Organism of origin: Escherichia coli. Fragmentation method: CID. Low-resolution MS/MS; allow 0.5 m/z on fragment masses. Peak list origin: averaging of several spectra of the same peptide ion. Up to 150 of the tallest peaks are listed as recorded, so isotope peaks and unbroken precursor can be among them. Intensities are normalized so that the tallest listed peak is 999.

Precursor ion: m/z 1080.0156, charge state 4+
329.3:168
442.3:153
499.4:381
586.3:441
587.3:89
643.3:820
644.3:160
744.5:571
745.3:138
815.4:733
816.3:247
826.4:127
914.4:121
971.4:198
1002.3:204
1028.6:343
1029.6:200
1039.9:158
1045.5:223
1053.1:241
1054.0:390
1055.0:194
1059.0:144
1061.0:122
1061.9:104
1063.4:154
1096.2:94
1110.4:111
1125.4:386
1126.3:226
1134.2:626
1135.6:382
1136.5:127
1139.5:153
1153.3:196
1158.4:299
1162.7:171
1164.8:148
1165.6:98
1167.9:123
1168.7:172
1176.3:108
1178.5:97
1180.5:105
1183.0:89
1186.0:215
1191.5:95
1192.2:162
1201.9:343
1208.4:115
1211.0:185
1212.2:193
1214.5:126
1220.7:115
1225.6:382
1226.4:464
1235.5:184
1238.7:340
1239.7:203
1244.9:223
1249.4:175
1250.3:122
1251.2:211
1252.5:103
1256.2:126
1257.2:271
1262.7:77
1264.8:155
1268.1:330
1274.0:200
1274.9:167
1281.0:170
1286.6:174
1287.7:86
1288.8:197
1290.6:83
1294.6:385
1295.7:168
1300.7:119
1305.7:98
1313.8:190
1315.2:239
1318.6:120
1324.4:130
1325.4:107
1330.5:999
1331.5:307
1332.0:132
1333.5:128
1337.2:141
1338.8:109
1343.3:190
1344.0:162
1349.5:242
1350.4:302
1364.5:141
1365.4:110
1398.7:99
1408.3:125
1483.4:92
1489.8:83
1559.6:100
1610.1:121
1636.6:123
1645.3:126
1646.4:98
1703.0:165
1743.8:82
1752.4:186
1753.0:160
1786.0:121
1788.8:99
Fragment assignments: y(3) at 329.3, y(4) at 442.3, y(5) at 499.4, y(6) at 586.3, y(6) M+1 at 587.3, y(7) at 643.3, y(7) M+1 at 644.3, y(8) at 744.5, y(9) at 815.4, y(9) M+1 at 816.3, b(7) at 826.4, y(10) at 914.4, y(11) at 971.4, y(12) at 1028.6, y(12) M+1 at 1029.6, b(20)++ at 1053.1, b(11) at 1139.5, y(36)+++ at 1164.8, b(22)++ at 1183.0, y(25)++ at 1186.0, b(23)++ at 1264.8, y(16)-NH3 at 1398.7, b(26)++ at 1408.3, b(29)++ at 1559.6, b(31)++ at 1645.3
Peptide candidates:
* GDFVMFEGAQGTLLDIDHGTYPYVTSSNTTAGGVATGSGLGPR (confidence 0.98)
Modifications: none | Chemical formula: C188H286N50O65S | Monoisotopic mass: 4316.0332 Da | Share of listed intensity explained: 27% | Bond coverage: 18 of 42 | Protein's organism: Escherichia coli